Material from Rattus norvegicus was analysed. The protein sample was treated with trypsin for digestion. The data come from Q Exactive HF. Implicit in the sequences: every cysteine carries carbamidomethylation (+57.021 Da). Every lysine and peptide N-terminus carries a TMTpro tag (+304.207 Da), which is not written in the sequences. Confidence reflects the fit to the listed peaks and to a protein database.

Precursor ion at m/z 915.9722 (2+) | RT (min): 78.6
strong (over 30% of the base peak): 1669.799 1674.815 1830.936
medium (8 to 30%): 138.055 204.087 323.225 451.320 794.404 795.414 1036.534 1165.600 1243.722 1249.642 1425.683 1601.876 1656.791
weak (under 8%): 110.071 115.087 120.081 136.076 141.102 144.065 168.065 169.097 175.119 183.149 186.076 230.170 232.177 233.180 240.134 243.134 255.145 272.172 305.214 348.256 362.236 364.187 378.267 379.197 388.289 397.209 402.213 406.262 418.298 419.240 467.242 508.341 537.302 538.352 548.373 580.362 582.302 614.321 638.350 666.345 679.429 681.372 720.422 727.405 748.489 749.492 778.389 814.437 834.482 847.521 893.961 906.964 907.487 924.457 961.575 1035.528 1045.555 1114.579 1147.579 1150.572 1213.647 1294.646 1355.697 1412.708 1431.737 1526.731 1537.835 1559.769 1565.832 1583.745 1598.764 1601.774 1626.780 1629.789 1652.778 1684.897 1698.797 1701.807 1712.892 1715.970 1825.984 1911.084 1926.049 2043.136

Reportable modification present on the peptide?
None to report.

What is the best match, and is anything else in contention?
TMEQLENVYFPR (firm, 99%)

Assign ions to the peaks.
y1 (175.119) | y2 (272.172) | y3 (419.240) | y4 (582.302) | y5 (681.372) | y6 (795.414) | y7 (924.457) | y9 (1165.600) | y10 (1294.646) | y11 (1425.683) | b1 (406.262) | b2 (537.302) | b3 (666.345) | b4 (794.404) | b5 (907.487) | b6 (1036.534) | b7 (1150.572) | b8 (1249.642) | b9 (1412.708) | b10 (1559.769) | y2-NH3 (255.145) | y3-NH3 (402.213) | y6-NH3 (778.389) | y9-H2O (1147.579) | a1 (378.267) | a3 (638.350) | p-H2O^2+ (906.964) | p (1830.936) | imm F (120.081) | imm Y (136.076) | whole tag (305.214)